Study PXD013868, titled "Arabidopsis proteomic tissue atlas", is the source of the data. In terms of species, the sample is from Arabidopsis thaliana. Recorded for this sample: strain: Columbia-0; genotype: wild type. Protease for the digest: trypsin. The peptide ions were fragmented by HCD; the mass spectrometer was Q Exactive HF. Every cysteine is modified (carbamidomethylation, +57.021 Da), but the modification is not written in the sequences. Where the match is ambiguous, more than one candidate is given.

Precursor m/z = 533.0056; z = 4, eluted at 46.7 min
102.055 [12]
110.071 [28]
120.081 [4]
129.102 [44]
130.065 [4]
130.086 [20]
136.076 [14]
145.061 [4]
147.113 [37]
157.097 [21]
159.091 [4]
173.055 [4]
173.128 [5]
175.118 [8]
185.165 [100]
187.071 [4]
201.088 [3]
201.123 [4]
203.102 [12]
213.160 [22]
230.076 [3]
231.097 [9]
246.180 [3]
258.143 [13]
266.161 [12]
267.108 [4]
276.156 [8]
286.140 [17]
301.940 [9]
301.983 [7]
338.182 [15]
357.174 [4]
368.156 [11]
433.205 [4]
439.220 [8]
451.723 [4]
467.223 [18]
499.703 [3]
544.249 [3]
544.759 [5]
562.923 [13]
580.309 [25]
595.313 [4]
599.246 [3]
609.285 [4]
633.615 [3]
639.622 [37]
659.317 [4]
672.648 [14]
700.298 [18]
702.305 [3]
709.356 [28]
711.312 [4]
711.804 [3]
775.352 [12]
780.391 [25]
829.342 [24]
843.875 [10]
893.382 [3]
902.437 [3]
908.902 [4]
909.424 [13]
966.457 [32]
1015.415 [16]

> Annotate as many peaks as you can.
147.11: y1 +K
276.16: y2 +E
439.22: y3 +Y
599.25: y4 +C
700.30: y5 +T
829.34: y6 +E
1015.42: y7 +W
711.31: y10^2+ +YDK
775.35: y11^2+ +K
843.88: y12^2+ +H
562.92: y12^3+
639.62: y14^3+ +TE
672.65: y15^3+ +V
213.16: b2 +LV
580.31: b5 +TEH
129.10: y1-H2O
130.09: y1-NH3
258.14: y2-H2O
499.70: y7-NH3^2+
702.31: y10-H2O^2+
185.17: a2
173.13: VT-CO internal
201.12: VT internal
203.10: TE-CO internal
231.10: TE internal
266.16: HK internal
267.11: EH internal
368.16: TEH internal
467.22: VTEH internal
544.25: HKYD internal
102.06: imm. E
110.07: imm. H
136.08: imm. Y
159.09: imm. W

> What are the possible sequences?
  LVTEHKYDKWETCYEK: 0.99

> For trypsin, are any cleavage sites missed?
Missed cleavages: 2; C-terminal to K6 and K9.

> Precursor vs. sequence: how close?
The calculated value is m/z 533.0057, and the resulting error is -0.1 ppm.